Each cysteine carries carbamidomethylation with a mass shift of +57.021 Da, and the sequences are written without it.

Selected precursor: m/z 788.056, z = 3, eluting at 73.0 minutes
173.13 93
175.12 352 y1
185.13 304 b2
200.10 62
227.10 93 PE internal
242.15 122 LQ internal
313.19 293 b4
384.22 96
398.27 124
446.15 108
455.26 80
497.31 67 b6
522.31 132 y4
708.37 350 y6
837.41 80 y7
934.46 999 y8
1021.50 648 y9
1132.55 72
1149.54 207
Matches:
  ALAGLAASGDADSLQSPEGEALYR, probability 0.90
Molecular formula: C100H160N28O38
Backbone bonds with an ion: 9 of 23
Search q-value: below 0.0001

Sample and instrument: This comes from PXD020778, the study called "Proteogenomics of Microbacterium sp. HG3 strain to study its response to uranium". The specimen is from Microbacterium sp. Recorded for this sample: strain: HG3. Digestion of the proteins employed trypsin. The mass spectrometer used for acquisition was Q Exactive HF.